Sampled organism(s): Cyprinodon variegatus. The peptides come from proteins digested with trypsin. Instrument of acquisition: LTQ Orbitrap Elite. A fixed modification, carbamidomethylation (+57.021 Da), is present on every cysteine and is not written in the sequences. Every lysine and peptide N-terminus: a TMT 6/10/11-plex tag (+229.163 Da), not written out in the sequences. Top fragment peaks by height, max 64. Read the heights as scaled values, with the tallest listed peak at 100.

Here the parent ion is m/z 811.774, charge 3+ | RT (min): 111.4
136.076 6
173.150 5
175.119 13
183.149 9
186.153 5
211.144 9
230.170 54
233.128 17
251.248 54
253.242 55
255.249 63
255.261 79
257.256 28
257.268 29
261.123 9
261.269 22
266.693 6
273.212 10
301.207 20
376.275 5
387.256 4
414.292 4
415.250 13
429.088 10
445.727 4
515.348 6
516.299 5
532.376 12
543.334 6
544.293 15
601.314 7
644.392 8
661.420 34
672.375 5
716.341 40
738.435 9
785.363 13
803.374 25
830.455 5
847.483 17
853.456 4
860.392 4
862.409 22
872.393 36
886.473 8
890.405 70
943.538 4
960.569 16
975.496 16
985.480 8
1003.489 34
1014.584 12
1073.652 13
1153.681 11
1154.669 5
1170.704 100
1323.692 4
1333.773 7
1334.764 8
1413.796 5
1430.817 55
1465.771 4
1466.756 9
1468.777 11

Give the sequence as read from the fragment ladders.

The 3+ precursor at m/z 811.774 corresponds to a neutral mass of 2432.300 Da.

y ions: C-terminus first, starting mass water plus a proton (19.018):
y1 175.119: +156.101 = R
y2 532.376: +357.257 = K(+229.16)
y3 661.420: +129.044 = E
y(n) 847.483: +186.063 = perhaps W, or A + D, or E + G (order unknown)
y(n) 960.569: +113.086 = L/I
y(n) 1073.652: +113.083 = L/I
y(n) 1170.704: +97.052 = P
y(n) 1333.773: +163.069 = Y
y(n) 1430.817: +97.044 = P
Remainder from the last y ion to MH+: 1002.49 = a stretch of undetermined residues

b series (read from the N-terminus; start 1.007, a proton):
b1 301.207: +300.200 = A with the terminal +229.16
b2 415.250: +114.043 = N
b3 544.293: +129.043 = E
b4 601.314: +57.021 = G
b5 716.341: +115.027 = D
b6 803.374: +87.033 = S
b7 890.405: +87.031 = S
b8 1003.489: +113.084 = L/I

So far the sequence reads ANEGDSSLPYPLL<186.063>EKR, with masses in place of the unread parts. Any L could be I.

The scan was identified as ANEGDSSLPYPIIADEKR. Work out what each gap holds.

- AD: calculated 186.064, observed 186.063
The whole peptide comes to 2432.295 Da, against 2432.300 measured.

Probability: 0.99
Fragment ions: {"Y immonium": 136.076, "y1": 175.119, "LP-CO internal": 183.149, "LP internal": 211.144, "intact tag": 230.170, "PY-CO internal": 233.128, "PY internal": 261.123, "y2++": 266.693, "a1": 273.212, "b1": 301.207, "a2": 387.256, "b2": 415.250, "y2-NH3": 515.348, "a3": 516.299, "y2": 532.376, "b3": 544.293, "b4": 601.314, "y3-NH3": 644.392, "y3": 661.420, "b5": 716.341, "b6-H2O": 785.363, "b6": 803.374, "y5-NH3": 830.455, "y5": 847.483, "a7": 862.409, "b7-H2O": 872.393, "b7": 890.405, "y6-NH3": 943.538, "y6": 960.569, "a8": 975.496, "b8-H2O": 985.480, "b8": 1003.489, "y7": 1073.652, "y8-NH3": 1153.681, "y8": 1170.704, "y9": 1333.773, "y10-NH3": 1413.796, "y10": 1430.817}